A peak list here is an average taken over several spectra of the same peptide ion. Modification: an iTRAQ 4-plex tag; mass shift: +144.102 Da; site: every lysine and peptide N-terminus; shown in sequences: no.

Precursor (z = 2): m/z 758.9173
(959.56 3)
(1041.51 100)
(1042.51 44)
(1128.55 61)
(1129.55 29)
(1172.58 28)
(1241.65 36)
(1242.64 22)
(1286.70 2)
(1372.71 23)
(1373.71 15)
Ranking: {"MISPSNIAVDIGR": "probable, 90%"}
PTMs: only the fixed ones; Theoretical neutral mass: 1515.8201 Da; Cleavages seen: 4 of 12; From protein: Geranylgeranyl diphosphate reductase, chloroplastic (CHLP, Q9CA67); Residues: 122-134; Species: Arabidopsis thaliana; Stretches of unproven order: P4-D10, I11-R13
Peak identities: y(10) 1041.51 | y(11) 1128.55 | y(12) 1241.65 | b(10) 1172.58 | y(10) 13C 1042.51 | y(11) 13C 1129.55 | y(12) 13C 1242.64

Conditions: Sampled organism(s): Arabidopsis thaliana. The data were collected using CID fragmentation. Fragments were measured at unit resolution, so match them within 0.5 m/z.